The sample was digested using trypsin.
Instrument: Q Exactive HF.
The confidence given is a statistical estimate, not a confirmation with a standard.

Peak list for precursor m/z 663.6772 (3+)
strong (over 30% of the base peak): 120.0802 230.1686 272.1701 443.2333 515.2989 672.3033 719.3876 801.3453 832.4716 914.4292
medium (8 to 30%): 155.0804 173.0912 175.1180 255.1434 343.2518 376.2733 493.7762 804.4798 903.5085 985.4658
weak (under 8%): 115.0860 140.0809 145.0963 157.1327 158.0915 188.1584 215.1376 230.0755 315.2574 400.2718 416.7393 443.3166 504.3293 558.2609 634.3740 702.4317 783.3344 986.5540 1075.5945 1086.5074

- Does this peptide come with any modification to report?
  Yes. Modification list: a TMT 6/10/11-plex tag on the N-terminus.

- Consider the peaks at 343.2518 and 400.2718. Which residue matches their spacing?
  The residue matching the gap of 57.0200 is glycine (G), residue mass 57.0215.

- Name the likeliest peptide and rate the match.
  [+229.1629]-IGDFGLATALENDGNPR, 0.99

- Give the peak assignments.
  719.3876 = b(5) | 515.2989 = b(3) | 230.1686 = cleaved tag | 832.4716 = b(6) | 443.2333 = y(4) | 672.3033 = y(6) | 120.0802 = F immonium | 801.3453 = y(7) | 272.1701 = y(2) | 914.4292 = y(8) | 255.1434 = y(2)-NH3 | 903.5085 = b(7) | 804.4798 = a(6) | 985.4658 = y(9) | 343.2518 = b(1) | 155.0804 = int. AT-H2O | 175.1180 = y(1) | 173.0912 = int. AT | 558.2609 = y(5) | 1086.5074 = y(10) | 400.2718 = b(2) | 783.3344 = y(7)-H2O | 315.2574 = a(1) | 986.5540 = b(8)-H2O | 158.0915 = y(1)-NH3 | 230.0755 = int. ND | 145.0963 = int. AT-CO | 1075.5945 = b(9)

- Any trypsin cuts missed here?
  No missed sites.

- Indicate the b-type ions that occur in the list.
  b1, b2, b3, b5, b6, b7 and b9.